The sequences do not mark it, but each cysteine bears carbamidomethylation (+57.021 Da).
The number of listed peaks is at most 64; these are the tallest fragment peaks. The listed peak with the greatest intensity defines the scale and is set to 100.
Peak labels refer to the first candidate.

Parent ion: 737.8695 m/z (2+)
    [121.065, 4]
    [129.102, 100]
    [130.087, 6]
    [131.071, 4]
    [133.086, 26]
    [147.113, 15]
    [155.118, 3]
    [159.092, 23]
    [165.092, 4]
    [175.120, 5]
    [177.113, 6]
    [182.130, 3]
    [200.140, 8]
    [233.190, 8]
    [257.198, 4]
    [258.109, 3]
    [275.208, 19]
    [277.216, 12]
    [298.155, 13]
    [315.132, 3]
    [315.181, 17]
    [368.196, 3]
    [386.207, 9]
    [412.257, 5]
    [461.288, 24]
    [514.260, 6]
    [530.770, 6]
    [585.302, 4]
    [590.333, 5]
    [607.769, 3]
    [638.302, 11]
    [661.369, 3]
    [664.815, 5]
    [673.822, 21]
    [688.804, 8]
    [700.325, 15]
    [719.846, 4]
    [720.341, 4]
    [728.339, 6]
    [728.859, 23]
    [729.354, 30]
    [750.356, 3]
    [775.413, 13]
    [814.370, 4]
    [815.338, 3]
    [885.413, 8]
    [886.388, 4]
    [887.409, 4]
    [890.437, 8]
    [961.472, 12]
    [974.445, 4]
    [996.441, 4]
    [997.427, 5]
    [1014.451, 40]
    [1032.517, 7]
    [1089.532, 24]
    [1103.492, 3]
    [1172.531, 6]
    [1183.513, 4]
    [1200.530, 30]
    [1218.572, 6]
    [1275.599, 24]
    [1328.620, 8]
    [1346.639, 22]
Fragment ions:
- 147.113: y1 +K
- 275.208: y2 +K
- 461.288: y3 +W
- 590.333: y4 +E
- 661.369: y5 +A
- 775.413: y6 +N
- 890.437: y7 +D
- 961.472: y8 +A
- 1032.517: y9 +A
- 1089.532: y10 +G
- 1218.572: y11 +E
- 1275.599: y12 +G
- 638.302: y12++
- 1346.639: y13 +A
- 673.822: y13++
- 200.140: b2 +KA
- 386.207: b4 +GE
- 514.260: b6 +GA
- 585.302: b7 +A
- 700.325: b8 +D
- 814.370: b9 +N
- 885.413: b10 +A
- 1014.451: b11 +E
- 1200.530: b12 +W
- 1328.620: b13 +K
- 664.815: b13++
- 129.102: y1-H2O
- 130.087: y1-NH3
- 257.198: y2-H2O
- 182.130: b2-H2O
- 368.196: b4-H2O
- 996.441: b11-H2O
- 997.427: b11-NH3
- 1183.513: b12-NH3
- 1172.531: a12
- 728.859: precursor-H2O++
- 729.354: precursor-NH3++
- 258.109: int(AGE)
- 315.132: int(NAE)
- 315.181: int(WK)
- 159.092: imm. W
Candidate sequences:
1. KAGEGAADNAEWKK, probability 0.99
Modifications: none
Formula: C63H99N19O22
Calculated monoisotopic mass: 1473.7212 Da
Precursor mass error: +2.2 ppm
Bonds covered: 13 of 13
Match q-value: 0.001
Measured neutral mass: 1473.724 Da
Order not fixed by the main ion series: none

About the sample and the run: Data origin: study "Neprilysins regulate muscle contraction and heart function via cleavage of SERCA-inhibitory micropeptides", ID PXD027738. organism=Drosophila melanogaster. The sample: material: third instar larvae; genotype: mef2-Gal4 > UAS-Nep4A::roGFP (muscle overexpression of GFP-tagged Nep4); treatment: bait: Nep4A::roGFP; extract: anti-GFP pull-down, on-bead tryptic digest. Digestion: trypsin. Acquisition instrument: Q Exactive.